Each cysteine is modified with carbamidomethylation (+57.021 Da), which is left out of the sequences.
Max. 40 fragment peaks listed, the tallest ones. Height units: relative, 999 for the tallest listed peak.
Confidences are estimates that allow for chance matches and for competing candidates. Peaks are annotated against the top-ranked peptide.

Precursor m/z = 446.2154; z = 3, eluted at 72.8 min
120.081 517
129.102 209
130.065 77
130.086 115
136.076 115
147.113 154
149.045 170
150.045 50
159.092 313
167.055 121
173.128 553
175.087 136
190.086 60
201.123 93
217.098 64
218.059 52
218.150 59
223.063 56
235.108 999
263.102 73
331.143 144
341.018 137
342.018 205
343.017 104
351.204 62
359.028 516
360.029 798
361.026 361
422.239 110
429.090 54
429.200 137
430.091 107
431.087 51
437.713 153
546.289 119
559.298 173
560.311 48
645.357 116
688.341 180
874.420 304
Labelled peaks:
y1 +K	147.113
y3 +GF	351.204
y4 +A	422.239
y5 +H	559.298
y6 +E	688.341
y7 +W	874.420
y7++	437.713
b2 +DF	263.102
y1-H2O	129.102
y1-NH3	130.086
y7-NH3++	429.200
a2	235.108
internal-SL-CO	173.128
internal-SL	201.123
imm F	120.081
imm W	159.092
Hits:
1. DFSLWEHAGFK, probability 99%
Error: -0.3 ppm | Protein match: Apolipoprotein Ba (apoba, A0A8C4DSJ0) | Residues: 3089-3099 | Protein's organism: Dicentrarchus labrax | Precursor neutral mass: 1335.624 Da

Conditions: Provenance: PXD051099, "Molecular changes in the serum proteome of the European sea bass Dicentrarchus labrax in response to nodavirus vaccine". Organism(s): Dicentrarchus labrax. The sample: material: blood serum. Digestion was done with trypsin. The instrument was Orbitrap Exploris 480.